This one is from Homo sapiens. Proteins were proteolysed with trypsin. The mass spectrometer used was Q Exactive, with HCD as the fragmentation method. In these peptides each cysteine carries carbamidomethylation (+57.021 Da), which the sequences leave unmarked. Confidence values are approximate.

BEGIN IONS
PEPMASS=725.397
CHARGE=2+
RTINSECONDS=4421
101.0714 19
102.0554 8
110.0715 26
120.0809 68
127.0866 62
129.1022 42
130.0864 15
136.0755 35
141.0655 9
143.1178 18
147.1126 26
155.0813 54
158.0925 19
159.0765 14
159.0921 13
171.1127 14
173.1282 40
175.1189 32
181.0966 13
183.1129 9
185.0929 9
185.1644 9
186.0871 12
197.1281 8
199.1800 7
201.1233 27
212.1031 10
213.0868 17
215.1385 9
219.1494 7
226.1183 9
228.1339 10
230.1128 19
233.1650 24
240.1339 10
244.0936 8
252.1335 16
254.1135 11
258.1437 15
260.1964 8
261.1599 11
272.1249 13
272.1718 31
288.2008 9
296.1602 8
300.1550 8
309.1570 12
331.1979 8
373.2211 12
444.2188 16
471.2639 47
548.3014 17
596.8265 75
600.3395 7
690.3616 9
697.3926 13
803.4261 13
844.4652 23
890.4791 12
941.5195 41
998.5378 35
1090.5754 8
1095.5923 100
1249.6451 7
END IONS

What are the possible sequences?
SLGPPGPPFNITPR (99%)

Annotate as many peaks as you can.
immonium F 120.0809; int. GP-28 127.0866; int. LG-28 143.1178; int. GP 155.0813; y1-17 158.0925; int. LG 171.1127; a2 173.1282; y1 175.1189; b2-18 183.1129; int. IT-18 197.1281; b2 201.1233; int. IT 215.1385; int. NI 228.1339; b3-18 240.1339; int. GPP 252.1335; b3 258.1437; y2 272.1718; int. GPPG 309.1570; y3 373.2211; y8^2 471.2639; y10^2 548.3014; y11^2 596.8265; y5 600.3395; y7 844.4652; y8 941.5195; y9 998.5378; y10 1095.5923

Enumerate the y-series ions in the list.
y1, y2, y3, y5, y7, y8, y9, y10 and y11.

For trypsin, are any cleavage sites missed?
Missed sites: 0.

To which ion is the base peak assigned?
The ion y10 accounts for m/z 1095.5923: the last 10 residues (PGPPFNITPR), charge 1+.

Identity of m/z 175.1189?
m/z 175.1189: y1, the last residue (R), charge 1+.